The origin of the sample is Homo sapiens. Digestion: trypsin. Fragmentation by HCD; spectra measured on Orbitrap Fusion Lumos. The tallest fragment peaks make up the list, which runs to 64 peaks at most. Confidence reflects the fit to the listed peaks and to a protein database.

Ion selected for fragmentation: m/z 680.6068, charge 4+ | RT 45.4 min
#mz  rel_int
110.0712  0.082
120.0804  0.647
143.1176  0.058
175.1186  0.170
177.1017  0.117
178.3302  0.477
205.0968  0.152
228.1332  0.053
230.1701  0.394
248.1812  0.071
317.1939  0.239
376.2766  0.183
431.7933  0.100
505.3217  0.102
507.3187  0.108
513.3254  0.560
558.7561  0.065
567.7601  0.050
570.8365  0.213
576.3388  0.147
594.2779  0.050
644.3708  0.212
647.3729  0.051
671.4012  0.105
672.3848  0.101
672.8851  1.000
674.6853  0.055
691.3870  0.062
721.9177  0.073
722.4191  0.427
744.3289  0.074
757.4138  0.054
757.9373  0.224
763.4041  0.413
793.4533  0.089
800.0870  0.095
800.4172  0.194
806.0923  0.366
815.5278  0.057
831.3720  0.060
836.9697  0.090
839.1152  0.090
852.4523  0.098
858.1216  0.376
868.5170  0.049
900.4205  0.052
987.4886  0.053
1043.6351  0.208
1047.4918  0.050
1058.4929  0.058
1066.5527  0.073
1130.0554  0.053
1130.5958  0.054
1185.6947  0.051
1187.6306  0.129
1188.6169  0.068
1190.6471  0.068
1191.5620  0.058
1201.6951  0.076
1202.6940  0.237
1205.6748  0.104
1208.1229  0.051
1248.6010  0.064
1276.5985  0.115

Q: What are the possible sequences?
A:
1. FGVQSERQDSAAVGFDYK(tmt)EK(tmt) 0.99

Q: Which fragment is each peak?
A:
120.0804: imm(F)
177.1017: a2
205.0968: b2
228.1332: internal VQ
230.1701: intact tag
376.2766: y1
431.7933: y3++
505.3217: y2
513.3254: y4++
558.7561: b10-H2O++
567.7601: b10++
570.8365: y5++
594.2779: b11-H2O++
644.3708: y6++
672.8851: y7++
691.3870: y14+++
722.4191: y8++
757.9373: y9++
763.4041: y16+++
793.4533: y10++
806.0923: y17+++
836.9697: y11++
839.1152: y18+++
858.1216: y19+++
1047.4918: b9
1248.6010: a12
1276.5985: b12

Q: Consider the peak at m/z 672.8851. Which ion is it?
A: The ion at m/z 672.8851 is y7++, corresponding to the last 7 residues (GFDYKEK), charge 2+.